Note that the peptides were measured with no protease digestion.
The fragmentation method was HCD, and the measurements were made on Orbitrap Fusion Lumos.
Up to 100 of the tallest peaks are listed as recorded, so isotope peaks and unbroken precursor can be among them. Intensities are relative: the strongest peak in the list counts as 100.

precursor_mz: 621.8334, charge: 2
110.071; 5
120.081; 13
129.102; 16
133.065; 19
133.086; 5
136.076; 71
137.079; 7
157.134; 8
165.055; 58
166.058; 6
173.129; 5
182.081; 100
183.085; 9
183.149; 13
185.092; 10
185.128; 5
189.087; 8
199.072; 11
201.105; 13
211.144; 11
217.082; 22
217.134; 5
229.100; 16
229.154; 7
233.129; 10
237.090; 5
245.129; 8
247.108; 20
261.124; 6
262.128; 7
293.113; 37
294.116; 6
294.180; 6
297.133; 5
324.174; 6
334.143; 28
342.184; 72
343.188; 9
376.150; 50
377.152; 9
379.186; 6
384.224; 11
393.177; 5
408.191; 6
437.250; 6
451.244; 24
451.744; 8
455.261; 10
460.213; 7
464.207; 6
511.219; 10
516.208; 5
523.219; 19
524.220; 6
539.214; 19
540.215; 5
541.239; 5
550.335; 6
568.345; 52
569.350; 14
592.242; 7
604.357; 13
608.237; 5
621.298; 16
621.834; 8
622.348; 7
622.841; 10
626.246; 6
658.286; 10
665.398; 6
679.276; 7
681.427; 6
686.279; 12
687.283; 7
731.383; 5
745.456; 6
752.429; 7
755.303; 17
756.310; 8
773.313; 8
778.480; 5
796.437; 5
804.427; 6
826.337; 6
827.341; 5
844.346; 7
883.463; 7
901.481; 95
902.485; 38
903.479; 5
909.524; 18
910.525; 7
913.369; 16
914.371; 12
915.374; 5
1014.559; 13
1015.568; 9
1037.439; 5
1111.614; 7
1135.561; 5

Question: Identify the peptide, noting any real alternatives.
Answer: MPLPGTKALPSM
Match confidence: confident

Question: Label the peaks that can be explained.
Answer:
237.090 y2+
334.143 y3+
804.427 y8+
901.481 y9+
451.244 y9++
1014.559 y10+
1111.614 y11+
229.100 b2+
342.184 b3+
796.437 b8+
909.524 b9+
455.261 b9++
883.463 y9-H2O+
324.174 b3-H2O+
201.105 a2+
621.834 parent++
384.224 int(PGTK)
568.345 int(PGTKAL)
343.188 b3+ iso1
451.744 y9++ iso1
569.350 int(PGTKAL) iso1
902.485 y9+ iso1
910.525 b9+ iso1
1015.568 y10+ iso1

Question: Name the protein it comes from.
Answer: Synergin gamma (SYNRG, Q9UMZ2), residues 500 to 511.

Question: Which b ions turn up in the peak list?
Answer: b2, b3, b8 and b9.

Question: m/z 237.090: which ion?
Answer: mz=237.090; ion=y2+; description=the last 2 residues (SM), charge 1+